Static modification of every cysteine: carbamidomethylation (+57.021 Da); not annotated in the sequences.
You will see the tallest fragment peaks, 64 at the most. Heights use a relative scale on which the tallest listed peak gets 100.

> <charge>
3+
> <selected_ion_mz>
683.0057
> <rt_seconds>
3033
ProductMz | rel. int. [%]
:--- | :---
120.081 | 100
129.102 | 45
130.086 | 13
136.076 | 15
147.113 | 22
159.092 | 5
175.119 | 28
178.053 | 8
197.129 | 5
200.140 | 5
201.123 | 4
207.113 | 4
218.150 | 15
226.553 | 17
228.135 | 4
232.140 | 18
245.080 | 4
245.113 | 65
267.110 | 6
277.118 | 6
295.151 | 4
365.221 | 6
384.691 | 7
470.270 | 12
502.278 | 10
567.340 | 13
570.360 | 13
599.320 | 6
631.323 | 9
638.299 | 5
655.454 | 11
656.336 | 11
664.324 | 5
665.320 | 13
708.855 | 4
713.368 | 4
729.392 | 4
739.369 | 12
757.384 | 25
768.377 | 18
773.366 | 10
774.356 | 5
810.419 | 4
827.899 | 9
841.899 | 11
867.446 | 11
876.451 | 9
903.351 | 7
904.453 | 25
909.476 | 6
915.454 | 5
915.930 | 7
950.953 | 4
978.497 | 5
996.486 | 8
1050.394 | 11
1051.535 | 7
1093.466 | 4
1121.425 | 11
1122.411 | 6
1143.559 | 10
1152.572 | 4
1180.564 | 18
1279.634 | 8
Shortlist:
1. RVVDEGTFFEVHEHFAK - 99%
Chemical formula: C94H135N25O27; Error: -0.3 ppm; Share of listed intensity explained: 57%; Bond coverage: 13 of 16; Protein: Acetyl-CoA carboxylase, carboxyltransferase component (Subunits alpha and beta) (Ferpe_1626, H9UDU2); Organism: Fervidobacterium pennivorans
Peaks accounted for: 147.113 is y1, 218.150 is y2, 365.221 is y3, 502.278 is y4, 631.323 is y5, 768.377 is y6, 384.691 is y6++, 867.446 is y7, 996.486 is y8, 1143.559 is y9, 470.270 is b4, 599.320 is b5, 656.336 is b6, 757.384 is b7, 904.453 is b8, 1180.564 is b10, 1279.634 is b11, 708.855 is b12++, 773.366 is b13++, 841.899 is b14++, 950.953 is b16++, 129.102 is y1-H2O, 130.086 is y1-NH3, 200.140 is y2-H2O, 201.123 is y2-NH3, 120.081 is b2-NH3++, 739.369 is b7-H2O, 729.392 is a7, 1152.572 is a10, 267.110 is int HE, 277.118 is int FE

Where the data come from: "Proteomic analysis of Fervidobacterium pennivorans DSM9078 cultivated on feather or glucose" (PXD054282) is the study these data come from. The sample was obtained from Fervidobacterium pennivorans DSM 9078. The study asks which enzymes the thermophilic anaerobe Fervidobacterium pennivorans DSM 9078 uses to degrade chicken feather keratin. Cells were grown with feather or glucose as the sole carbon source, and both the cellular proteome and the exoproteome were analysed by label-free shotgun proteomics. Sample details: strain: DSM 9078; genome: CP003260. Peptides were generated by digestion with trypsin. Acquisition was done on Orbitrap Exploris 480.